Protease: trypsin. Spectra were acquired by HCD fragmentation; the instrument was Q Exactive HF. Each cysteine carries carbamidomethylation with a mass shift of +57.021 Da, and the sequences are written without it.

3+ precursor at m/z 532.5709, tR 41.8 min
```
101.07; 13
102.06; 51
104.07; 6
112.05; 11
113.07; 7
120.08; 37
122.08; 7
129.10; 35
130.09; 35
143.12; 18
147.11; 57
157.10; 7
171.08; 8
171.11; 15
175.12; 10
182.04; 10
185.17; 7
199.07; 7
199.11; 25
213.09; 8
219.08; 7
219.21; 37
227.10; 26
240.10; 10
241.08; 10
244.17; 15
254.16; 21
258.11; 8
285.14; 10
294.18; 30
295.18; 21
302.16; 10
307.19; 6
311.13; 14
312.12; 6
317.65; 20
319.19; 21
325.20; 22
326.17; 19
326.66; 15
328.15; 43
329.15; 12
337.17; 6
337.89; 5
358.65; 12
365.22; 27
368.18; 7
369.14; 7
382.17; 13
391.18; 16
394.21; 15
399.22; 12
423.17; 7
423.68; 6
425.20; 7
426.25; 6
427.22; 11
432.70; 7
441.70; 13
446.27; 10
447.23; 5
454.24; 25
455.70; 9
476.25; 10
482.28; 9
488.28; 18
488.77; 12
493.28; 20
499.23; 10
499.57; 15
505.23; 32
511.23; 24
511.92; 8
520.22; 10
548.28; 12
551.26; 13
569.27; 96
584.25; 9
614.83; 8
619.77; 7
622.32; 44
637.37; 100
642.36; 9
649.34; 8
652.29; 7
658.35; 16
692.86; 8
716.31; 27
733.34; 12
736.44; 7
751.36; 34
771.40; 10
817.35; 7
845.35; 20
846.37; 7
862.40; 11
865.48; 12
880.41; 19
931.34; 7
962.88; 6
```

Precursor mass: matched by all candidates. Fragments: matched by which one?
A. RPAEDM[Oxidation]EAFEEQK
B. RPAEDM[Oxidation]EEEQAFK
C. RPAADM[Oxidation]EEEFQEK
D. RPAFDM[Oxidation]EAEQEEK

RPAEDM[Oxidation]EEEQAFK (B). Matches among the b and y ions: 12 for A, 16 for B, 3 for C and 4 for D.

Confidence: near certain
Explained peaks:
y1 +K	147.11
y2 +F	294.18
y3 +A	365.22
y4 +Q	493.28
y5 +E	622.32
y6 +E	751.36
y7 +E	880.41
b2 +RP	254.16
b3 +A	325.20
b4 +E	454.24
b5 +D	569.27
b5++	285.14
b6 +M[Oxidation]	716.31
b6++	358.65
b7 +E	845.35
b7++	423.17
y1-H2O	129.10
y1-NH3	130.09
y4-NH3	476.25
y6-H2O	733.34
y7-H2O	862.40
b3-H2O	307.19
b5-H2O	551.26
a4	426.25
a7	817.35
internal-EQA-H2O	311.13
internal-EQA	329.15
imm Q	101.07
imm E	102.06
imm F	120.08